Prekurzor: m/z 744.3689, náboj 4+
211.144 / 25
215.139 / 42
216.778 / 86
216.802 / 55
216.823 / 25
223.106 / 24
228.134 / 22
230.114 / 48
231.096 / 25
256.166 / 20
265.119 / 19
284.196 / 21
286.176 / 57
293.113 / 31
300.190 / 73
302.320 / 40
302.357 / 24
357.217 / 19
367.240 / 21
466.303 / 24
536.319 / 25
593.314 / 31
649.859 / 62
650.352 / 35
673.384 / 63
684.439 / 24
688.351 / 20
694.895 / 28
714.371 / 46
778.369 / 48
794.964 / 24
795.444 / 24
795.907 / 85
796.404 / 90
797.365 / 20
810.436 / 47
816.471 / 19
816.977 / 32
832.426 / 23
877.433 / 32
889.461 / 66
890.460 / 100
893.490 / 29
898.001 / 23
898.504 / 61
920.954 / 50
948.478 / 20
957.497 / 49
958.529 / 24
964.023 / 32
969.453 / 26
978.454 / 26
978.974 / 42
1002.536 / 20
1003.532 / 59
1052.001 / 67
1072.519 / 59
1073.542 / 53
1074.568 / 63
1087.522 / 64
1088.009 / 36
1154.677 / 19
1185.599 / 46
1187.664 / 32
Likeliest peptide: AALTTTELAFDSYYELLDFHHYVVR (99%)
Chemical formula: C139H200N32O41
Theoretical neutral mass: 2973.4549 Da
Precursor error: -2.8 ppm
Intensity explained: 39%
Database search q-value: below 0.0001
Observed mass: 2973.446 Da
Order not shown by the fragments: A1-L3, T5-E7, Y22-R25
Peak assignments:
796.404	y(12)^2+i
795.907	y(12)^2
1052.001	y(16)^2
1087.522	y(17)^2
673.384	y(5)
649.859	y(10)^2
1072.519	y(8)
286.176	int ALT
920.954	y(14)^2
957.497	y(7)
810.436	y(6)
714.371	y(11)^2
1185.599	y(9)
877.433	y(13)^2
593.314	y(9)^2
969.453	y(15)-H2O^2
978.454	y(15)^2
536.319	y(4)
688.351	b(7)
256.166	b(3)
357.217	b(4)

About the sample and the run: Source organism: Giardia duodenalis assemblage B. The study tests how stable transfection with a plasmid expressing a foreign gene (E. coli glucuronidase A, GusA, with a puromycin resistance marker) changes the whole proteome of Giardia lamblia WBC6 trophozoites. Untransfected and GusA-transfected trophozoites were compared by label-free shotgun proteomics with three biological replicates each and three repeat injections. Recorded for this sample: strain: WBC6; material: trophozoites; genotype: wild type (untransfected); medium: modified TYI-S-33. The digest was prepared with trypsin. For these measurements the instrument was Q Exactive HF and fragmentation was done by HCD.